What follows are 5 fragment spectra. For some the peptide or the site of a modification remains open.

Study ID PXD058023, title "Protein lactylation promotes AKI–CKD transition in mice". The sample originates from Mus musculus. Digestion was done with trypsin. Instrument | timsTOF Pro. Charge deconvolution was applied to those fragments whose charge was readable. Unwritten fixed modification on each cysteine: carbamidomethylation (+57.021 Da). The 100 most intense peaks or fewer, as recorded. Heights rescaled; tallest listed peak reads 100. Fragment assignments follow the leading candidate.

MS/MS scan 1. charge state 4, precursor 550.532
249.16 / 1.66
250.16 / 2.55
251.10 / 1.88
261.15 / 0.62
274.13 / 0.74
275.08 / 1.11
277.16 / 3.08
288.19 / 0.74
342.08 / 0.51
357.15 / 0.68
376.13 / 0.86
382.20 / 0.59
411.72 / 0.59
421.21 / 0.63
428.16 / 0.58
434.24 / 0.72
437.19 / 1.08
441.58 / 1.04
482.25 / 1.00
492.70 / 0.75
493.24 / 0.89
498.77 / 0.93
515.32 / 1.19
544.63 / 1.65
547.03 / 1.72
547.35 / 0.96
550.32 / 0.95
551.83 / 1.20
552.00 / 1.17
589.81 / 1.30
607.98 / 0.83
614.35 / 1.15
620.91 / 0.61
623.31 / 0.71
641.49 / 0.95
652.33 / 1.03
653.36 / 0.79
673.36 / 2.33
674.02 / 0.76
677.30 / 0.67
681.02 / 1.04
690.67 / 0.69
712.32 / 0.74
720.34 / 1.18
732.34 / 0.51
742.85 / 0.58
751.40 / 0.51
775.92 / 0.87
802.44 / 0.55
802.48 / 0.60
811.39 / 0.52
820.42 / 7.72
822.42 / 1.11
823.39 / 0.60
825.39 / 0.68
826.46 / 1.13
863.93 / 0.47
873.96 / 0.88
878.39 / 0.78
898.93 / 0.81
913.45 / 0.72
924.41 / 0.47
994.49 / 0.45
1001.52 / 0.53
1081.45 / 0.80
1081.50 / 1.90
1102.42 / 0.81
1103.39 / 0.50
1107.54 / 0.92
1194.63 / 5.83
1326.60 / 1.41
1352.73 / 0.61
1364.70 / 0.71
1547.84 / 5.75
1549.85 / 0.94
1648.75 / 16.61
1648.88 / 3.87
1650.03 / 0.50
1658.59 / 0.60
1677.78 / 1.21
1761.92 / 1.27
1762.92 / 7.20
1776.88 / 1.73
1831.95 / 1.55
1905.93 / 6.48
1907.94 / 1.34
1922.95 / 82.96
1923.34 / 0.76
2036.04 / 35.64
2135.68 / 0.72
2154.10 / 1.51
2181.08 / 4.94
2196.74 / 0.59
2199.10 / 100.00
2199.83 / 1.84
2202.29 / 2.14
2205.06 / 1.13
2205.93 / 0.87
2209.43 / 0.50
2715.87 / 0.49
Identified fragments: prec = 2199.10; y15 = 1922.95; y16 = 2036.04; y14 = 1762.92; y15-NH3 = 1905.93; y9 = 1194.63; y12 = 1547.84; y13 = 1648.88; b2 = 277.16; a2 = 249.16; internal CN = 275.08; b3 = 437.19; y10^3+ = 441.58; y10-NH3^2+ = 653.36
Candidate sequences: {"YLCNTPQKPNDRDHK(hib)VK": "doubtful"}
Precursor neutral mass: 2198.099 Da

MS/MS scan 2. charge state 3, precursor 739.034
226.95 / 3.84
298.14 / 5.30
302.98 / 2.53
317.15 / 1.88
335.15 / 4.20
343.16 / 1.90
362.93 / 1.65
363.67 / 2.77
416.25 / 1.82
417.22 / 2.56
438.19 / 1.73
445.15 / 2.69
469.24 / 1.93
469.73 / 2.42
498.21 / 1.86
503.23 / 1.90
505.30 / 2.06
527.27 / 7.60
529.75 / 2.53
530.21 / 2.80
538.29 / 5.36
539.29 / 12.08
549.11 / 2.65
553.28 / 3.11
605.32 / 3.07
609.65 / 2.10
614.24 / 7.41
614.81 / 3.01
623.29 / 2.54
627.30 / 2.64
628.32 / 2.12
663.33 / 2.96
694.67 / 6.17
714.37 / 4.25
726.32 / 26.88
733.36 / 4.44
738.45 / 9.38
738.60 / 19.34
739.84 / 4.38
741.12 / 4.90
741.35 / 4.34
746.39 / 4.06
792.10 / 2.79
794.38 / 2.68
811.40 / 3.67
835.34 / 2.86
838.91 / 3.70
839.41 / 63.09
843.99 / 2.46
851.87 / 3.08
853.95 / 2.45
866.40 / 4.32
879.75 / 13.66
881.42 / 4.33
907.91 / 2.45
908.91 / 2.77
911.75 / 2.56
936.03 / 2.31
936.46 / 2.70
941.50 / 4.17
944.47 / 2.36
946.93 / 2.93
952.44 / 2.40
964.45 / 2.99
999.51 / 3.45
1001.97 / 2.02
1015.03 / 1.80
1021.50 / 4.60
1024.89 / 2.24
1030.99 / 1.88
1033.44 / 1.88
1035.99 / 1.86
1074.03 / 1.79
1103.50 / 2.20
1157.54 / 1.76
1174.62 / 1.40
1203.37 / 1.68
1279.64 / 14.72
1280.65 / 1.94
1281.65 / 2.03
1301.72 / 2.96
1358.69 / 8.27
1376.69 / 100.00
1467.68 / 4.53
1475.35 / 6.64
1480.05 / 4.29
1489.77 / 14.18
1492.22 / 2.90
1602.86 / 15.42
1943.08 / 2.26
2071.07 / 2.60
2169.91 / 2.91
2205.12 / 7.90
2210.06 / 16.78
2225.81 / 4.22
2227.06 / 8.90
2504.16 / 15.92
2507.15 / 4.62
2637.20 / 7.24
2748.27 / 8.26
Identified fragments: b11 = 1376.69; b7 = 839.41; b6 = 726.32; b13 = 1602.86; y9 = 1279.64; b12 = 1489.77; b11-H2O = 1358.69; y7^2+ = 527.27; prec-NH3^3+ = 733.36; y2 = 335.15; b6^2+ = 363.67; b8 = 936.46; y9 13C = 1280.65; b4 = 498.21
Candidate sequences: {"HCVTLDLPPEK(hib)LIDYCR": "leaning"}
Precursor neutral mass: 2214.080 Da

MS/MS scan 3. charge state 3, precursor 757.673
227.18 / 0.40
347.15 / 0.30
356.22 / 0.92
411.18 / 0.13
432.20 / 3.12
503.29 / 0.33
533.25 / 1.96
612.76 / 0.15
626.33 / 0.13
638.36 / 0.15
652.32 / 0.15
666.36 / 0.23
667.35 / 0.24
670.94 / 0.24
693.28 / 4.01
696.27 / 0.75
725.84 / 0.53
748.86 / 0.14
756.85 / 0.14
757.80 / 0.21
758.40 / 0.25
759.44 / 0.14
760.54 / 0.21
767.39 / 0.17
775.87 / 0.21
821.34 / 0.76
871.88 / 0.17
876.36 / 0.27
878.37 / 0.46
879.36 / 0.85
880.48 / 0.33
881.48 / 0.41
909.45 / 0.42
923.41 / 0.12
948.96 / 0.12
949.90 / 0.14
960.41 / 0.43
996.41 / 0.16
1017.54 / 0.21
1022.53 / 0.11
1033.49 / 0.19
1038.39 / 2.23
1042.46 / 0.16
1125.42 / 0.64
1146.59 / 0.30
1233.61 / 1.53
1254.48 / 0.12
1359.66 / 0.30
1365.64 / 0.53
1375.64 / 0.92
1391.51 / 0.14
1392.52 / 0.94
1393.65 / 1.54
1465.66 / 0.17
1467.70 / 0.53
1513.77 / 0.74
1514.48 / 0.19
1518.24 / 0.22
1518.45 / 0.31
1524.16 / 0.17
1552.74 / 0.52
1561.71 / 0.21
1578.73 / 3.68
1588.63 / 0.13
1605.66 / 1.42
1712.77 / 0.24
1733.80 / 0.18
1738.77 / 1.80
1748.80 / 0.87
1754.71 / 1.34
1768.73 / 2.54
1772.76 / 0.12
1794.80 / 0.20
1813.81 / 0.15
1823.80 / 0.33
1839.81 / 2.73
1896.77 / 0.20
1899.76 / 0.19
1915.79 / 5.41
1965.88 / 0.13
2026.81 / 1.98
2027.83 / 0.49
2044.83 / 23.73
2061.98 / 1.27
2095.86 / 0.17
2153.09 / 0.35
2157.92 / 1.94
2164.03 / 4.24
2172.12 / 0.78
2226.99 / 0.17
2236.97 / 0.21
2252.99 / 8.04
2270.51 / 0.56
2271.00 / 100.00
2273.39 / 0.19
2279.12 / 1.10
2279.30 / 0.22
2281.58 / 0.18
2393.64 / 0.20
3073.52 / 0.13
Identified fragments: prec = 2271.00; y15 = 2044.83; y14 = 1915.79; y5 = 693.28; b12 = 1578.73; y3 = 432.20; b14 = 1839.81; y13 = 1768.73; y8 = 1038.39; y15-H2O = 2026.81; y4 = 533.25; y16 = 2157.92; b13 = 1738.77; b10 = 1393.65; b9 = 1233.61; y12 = 1605.66; b10-H2O = 1375.64; b3 = 356.22; y6 = 821.34; y11^2+ = 696.27; y9 = 1125.42; b11^2+ = 725.84; y15-H2O 13C = 2027.83; y7 = 878.37; b15-NH3^2+ = 960.41; b2 = 227.18; b4 = 503.29; b6 = 880.48; y5^2+ = 347.15; b8 = 1146.59; y13-NH3^2+ = 876.36; b5 = 666.36; b7 = 1017.54; b12-NH3 = 1561.71; a5 = 638.36; y14-NH3^2+ = 949.90; y11 = 1391.51; y6^2+ = 411.18; y12-NH3 = 1588.63; y10 = 1254.48
Candidate sequences: {"LIEFYK(hib)HESCGQCTPCR": "fairly confident"}
Formula: C96H147N27O31S3 | Monoisotopic mass: 2269.9918 Da | Cleavages seen: 14 of 16 | Organism: Mus musculus | Precursor neutral mass: 2269.997 Da

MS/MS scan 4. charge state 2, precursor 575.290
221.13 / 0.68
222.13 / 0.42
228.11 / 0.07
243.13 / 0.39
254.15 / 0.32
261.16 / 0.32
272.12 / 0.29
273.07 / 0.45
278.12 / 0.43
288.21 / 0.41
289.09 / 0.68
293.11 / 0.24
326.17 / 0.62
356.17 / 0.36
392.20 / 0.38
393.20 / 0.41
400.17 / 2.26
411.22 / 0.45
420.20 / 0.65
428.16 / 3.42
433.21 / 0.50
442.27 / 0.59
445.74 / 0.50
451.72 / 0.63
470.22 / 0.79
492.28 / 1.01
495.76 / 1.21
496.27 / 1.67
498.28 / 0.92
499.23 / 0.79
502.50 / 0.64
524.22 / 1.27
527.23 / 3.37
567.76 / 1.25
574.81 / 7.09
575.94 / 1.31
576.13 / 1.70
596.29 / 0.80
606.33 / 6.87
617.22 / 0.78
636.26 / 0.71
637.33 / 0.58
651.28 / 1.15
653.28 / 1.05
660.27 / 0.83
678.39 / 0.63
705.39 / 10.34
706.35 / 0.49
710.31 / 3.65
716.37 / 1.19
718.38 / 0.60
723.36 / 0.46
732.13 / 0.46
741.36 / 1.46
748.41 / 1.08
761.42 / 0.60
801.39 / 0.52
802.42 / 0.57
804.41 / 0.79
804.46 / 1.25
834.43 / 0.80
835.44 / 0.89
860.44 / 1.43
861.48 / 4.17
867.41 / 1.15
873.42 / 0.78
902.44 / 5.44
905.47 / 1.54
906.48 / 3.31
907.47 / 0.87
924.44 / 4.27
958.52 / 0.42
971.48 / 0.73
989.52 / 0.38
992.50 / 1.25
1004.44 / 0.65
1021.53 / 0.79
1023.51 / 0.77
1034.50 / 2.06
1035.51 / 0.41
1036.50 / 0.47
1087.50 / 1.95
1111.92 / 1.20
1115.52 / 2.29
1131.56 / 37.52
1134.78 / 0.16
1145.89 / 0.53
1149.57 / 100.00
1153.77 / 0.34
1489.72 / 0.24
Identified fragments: prec = 1149.57; y5 = 705.39; y4 = 606.33; y7 = 861.48; b4-NH3 = 428.16; b5-NH3 = 527.23; b6-NH3 = 741.36; y6 = 804.46; y8 = 1021.53; b2 = 289.09; y2 = 261.16
Candidate sequences: {"QCGVVK(hib)MNK": "doubtful"}
Precursor neutral mass: 1148.565 Da

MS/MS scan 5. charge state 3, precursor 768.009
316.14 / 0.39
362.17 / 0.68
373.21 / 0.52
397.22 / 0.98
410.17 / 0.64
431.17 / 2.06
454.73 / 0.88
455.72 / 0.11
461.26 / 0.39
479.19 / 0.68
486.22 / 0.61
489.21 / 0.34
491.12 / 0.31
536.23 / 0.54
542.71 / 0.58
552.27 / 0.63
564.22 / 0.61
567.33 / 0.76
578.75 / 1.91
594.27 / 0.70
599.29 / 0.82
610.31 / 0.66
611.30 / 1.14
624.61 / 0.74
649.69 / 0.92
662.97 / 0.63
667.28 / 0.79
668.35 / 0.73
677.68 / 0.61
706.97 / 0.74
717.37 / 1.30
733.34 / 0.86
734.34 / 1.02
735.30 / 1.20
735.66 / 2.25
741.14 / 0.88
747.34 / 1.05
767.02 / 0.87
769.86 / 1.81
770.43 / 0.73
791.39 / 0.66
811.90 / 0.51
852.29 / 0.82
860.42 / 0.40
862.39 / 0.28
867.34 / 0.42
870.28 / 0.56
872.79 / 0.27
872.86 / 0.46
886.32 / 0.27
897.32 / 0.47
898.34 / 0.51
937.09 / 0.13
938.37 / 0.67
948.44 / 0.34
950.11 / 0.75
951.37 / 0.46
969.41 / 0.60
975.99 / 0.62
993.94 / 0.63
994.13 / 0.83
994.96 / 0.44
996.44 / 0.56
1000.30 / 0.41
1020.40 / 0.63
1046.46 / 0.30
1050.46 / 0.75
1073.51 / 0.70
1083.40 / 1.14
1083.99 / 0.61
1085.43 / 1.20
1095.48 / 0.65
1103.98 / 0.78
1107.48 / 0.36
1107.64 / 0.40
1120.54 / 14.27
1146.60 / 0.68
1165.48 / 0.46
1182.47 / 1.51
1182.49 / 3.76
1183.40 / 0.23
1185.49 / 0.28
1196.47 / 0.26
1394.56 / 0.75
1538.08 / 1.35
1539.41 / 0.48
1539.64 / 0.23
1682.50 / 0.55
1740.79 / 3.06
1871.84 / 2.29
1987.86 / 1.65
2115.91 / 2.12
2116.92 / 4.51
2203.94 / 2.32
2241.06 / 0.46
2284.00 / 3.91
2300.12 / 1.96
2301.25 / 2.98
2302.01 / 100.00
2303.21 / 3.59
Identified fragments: prec = 2302.01; y10 = 1120.54; y17 13C = 2116.92; b9 = 1182.49; y14 = 1740.79; y15 = 1871.84; y17 = 2115.91; b4 = 431.17; y12^2+ = 717.37; b8 = 1083.40; y7^2+ = 397.22; y8^2+ = 454.73; y5 = 567.33; b11 = 1394.56; y11^2+ = 610.31; b17-NH3^2+ = 1020.40; y16^2+ = 993.94; b9-NH3 = 1165.48; y14-NH3^2+ = 862.39
Candidate sequences: {"VSEDMCM(ox)K(hib)VPDDPEHLAAR": "doubtful", "VSEDM(ox)CMK(hib)VPDDPEHLAAR": "doubtful"}
The doubt is over which residue is modified.
Precursor neutral mass: 2301.005 Da